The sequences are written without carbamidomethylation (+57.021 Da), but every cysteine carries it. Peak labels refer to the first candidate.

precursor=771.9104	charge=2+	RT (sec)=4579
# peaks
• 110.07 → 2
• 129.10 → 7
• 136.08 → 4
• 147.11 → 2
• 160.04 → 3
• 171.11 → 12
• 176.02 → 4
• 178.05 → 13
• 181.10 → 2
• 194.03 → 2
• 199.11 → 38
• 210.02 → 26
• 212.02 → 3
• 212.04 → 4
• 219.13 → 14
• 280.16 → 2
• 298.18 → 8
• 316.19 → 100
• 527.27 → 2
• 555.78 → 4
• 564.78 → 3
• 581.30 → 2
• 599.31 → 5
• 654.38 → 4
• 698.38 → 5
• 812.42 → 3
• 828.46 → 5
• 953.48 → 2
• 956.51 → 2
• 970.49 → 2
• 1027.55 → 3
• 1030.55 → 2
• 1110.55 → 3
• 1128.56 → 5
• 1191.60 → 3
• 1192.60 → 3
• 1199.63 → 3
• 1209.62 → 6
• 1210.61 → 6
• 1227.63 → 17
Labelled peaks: y2 (219.13); y3 (316.19); b6 (599.31); b7 (698.38); b8 (812.42); b10 (970.49); b12 (1128.56); b12++ (564.78); b13 (1227.63); y3-H2O (298.18); b6-H2O (581.30); b11-H2O++ (527.27); b12-H2O (1110.55); b12-H2O++ (555.78); b13-H2O (1209.62); b13-NH3 (1210.61); a13 (1199.63); AV internal (171.11); PT-H2O internal (181.10); PT internal (199.11)
What it could be:
  EAAQKAVNSATGVPTV, probability 90%
PTMs: none | Monoisotopic mass: 1541.8049 Da | Matched intensity: 71% | Backbone bonds with an ion: 7 of 15 | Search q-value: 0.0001 | Neutral mass: 1541.806 Da

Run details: Species in the dataset: Homo sapiens and Mus musculus. Protease for the digest: trypsin. The instrument used was Q Exactive.